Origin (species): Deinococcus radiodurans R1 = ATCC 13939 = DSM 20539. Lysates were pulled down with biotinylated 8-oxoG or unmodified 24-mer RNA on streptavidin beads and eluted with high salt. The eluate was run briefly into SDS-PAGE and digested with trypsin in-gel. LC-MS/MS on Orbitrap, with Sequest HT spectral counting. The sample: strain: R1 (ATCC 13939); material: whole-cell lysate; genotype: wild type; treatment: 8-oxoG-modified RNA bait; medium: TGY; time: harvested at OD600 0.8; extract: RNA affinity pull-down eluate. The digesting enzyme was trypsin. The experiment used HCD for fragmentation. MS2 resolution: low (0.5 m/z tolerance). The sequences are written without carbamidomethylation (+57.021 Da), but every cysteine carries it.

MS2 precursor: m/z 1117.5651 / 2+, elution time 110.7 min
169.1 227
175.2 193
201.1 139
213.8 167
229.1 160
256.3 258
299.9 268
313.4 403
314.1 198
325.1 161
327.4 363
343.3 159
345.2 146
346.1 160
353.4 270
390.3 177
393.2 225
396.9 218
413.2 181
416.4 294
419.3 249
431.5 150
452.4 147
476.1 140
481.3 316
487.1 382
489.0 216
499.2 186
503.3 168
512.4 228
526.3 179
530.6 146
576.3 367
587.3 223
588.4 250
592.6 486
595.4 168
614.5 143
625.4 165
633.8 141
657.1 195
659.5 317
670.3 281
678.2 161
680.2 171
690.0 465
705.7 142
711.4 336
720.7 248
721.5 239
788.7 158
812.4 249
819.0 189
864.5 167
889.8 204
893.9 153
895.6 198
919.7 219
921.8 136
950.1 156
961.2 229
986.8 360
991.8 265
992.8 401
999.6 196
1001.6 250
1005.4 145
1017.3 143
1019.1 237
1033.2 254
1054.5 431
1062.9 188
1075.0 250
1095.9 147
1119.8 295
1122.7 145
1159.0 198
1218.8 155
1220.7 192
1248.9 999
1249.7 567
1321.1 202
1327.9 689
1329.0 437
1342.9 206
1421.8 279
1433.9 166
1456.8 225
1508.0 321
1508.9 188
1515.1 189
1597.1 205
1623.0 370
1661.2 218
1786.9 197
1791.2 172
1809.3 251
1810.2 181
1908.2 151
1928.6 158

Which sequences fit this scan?
ALAAVWDSTAEGAASLQQAFAR, probability 99%

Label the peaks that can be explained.
256.3 = b3 | 327.4 = b4 | 592.6 = y5 | 711.4 = y14++ | 720.7 = y6 | 812.4 = y16++ | 986.8 = b10 | 991.8 = y9 | 1062.9 = y10 | 1119.8 = y11 | 1248.9 = y12 | 1249.7 = y12 iso1 | 1508.0 = y15 | 1508.9 = y15 iso1 | 1515.1 = b16 | 1623.0 = y16 | 1908.2 = y18